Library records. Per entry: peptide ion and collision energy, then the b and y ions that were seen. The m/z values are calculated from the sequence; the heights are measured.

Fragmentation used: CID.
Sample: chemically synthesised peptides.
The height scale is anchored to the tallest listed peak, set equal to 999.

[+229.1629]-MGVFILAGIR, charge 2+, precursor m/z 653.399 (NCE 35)
1131.680	280 [b9]
1018.596	649 [b8]
961.574	450 [b7]
945.588	999 [y9]
890.537	549 [b6]
888.567	130 [y8]
789.498	709 [y7]
777.453	809 [b5]
664.369	450 [b4]
642.430	210 [y6]
529.346	160 [y5]
517.301	539 [b3]
473.298	20 [y9++]
444.787	10 [y8++]
418.232	290 [b2]
416.262	110 [y4]
361.211	350 [b1]
345.224	100 [y3]
288.203	30 [y2]

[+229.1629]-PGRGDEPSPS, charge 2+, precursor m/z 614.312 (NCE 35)
1025.521	233 [b8]
841.437	400 [b6]
712.394	533 [b5]
561.791	999 [b9++]
540.346	200 [b3]
516.230	166 [y5]
513.264	699 [b8++]
469.748	333 [b7++]
451.204	100 [y9++]
422.693	67 [y8++]
421.222	566 [b6++]
387.187	133 [y4]
384.244	100 [b2]
356.701	633 [b5++]
327.223	33 [b1]
290.135	133 [y3]
203.103	200 [y2]

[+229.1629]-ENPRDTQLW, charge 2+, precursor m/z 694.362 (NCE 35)
1183.627	40 [b8]
1070.543	70 [b7]
1029.511	150 [y8]
942.484	20 [b6]
915.468	170 [y7]
841.437	220 [b5]
818.416	20 [y6]
726.410	20 [b4]
662.314	60 [y5]
592.317	649 [b8++]
570.308	70 [b3]
547.287	50 [y4]
535.775	440 [b7++]
515.259	20 [y8++]
473.256	220 [b2]
471.746	70 [b6++]
458.238	20 [y7++]
446.240	20 [y3]
421.222	999 [b5++]
363.708	60 [b4++]
359.213	160 [b1]
318.181	80 [y2]
205.097	20 [y1]

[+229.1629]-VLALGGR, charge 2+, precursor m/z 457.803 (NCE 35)
740.487	809 [b6]
683.465	380 [b5]
626.444	719 [b4]
586.367	969 [y6]
513.360	709 [b3]
473.283	300 [y5]
442.323	999 [b2]
402.246	120 [y4]
329.239	609 [b1]
289.162	80 [y3]
237.145	10 [y5++]
232.140	20 [y2]
175.119	759 [y1]

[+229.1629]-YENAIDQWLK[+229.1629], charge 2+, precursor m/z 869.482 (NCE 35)
1362.689	170 [b9]
1345.731	100 [y9]
1249.605	140 [b8]
1216.689	170 [y8]
1102.646	90 [y7]
1063.526	150 [b7]
1031.609	120 [y6]
935.467	999 [b6]
918.525	250 [y5]
820.440	210 [b5]
803.498	759 [y4]
707.356	210 [b4]
675.439	130 [y3]
636.319	120 [b3]
608.848	20 [y8++]
522.276	160 [b2]
489.360	160 [y2]
393.234	80 [b1]
376.276	230 [y1]

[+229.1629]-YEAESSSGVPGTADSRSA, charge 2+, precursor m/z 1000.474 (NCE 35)
1607.714	70 [y17]
1580.728	80 [b14]
1478.672	140 [y16]
1465.701	10 [b13]
1407.635	110 [y15]
1394.664	10 [b12]
1293.616	10 [b11]
1278.592	200 [y14]
1236.595	20 [b10]
1191.560	80 [y13]
1139.542	999 [b9]
1104.528	90 [y12]
1040.473	370 [b8]
1017.496	50 [y11]
983.452	70 [b7]
960.474	60 [y10]
955.950	190 [b17++]
912.434	50 [b16++]
896.420	60 [b6]
861.406	949 [y9]
809.388	110 [b5]
764.353	40 [y8]
722.356	230 [b4]
707.332	10 [y7]
704.321	10 [y15++]
639.800	10 [y14++]
606.284	20 [y6]
593.313	150 [b3]
522.276	150 [b2]
420.220	160 [y4]
393.234	60 [b1]

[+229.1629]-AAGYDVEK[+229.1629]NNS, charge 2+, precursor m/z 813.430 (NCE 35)
1325.653	57 [y10]
1292.725	14 [b8]
1254.616	86 [y9]
1197.595	29 [y8]
1034.532	100 [y7]
935.467	200 [b7]
919.505	599 [y6]
820.436	57 [y5]
806.425	385 [b6]
760.909	57 [b10++]
707.356	999 [b5]
703.888	57 [b9++]
691.394	385 [y4]
646.866	71 [b8++]
592.329	128 [b4]
429.266	143 [b3]
372.244	171 [b2]
301.207	228 [b1]

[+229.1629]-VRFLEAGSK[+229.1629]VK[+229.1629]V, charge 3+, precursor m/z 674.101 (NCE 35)
1692.057	10 [y11]
1535.956	10 [y10]
1146.761	20 [y7]
1089.625	20 [b8]
1075.724	82 [y6]
1018.703	31 [y5]
1002.593	51 [b7]
945.572	31 [b6]
931.670	377 [y4]
874.535	438 [b5]
846.532	82 [y11++]
773.479	133 [b10++]
768.482	194 [y10++]
745.492	31 [b4]
723.945	102 [b9++]
694.948	71 [y9++]
638.405	163 [y8++]
632.408	20 [b3]
574.413	510 [y3]
573.884	408 [y7++]
545.316	61 [b8++]
538.366	184 [y6++]
509.855	255 [y5++]
501.800	41 [b7++]
485.340	999 [b2]
475.344	143 [y2]
473.290	92 [b6++]
466.339	71 [y4++]
437.771	102 [b5++]
373.250	41 [b4++]
329.239	71 [b1]
316.708	31 [b3++]
243.174	20 [b2++]

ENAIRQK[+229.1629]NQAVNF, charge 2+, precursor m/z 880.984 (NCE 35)
1481.839	10 [b11]
1382.770	20 [b10]
1333.754	10 [y9]
1311.733	20 [b9]
1183.674	20 [b8]
1177.653	30 [y8]
1069.632	20 [b7]
1049.594	30 [y7]
816.463	40 [y12++]
798.444	999 [b12++]
759.441	290 [y11++]
741.423	629 [b11++]
723.923	10 [y10++]
712.374	20 [b6]
692.336	140 [y6]
691.889	629 [b10++]
667.381	20 [y9++]
656.370	320 [b9++]
592.341	90 [b8++]
584.315	20 [b5]
578.293	20 [y5]
535.319	30 [b7++]
315.130	10 [b3]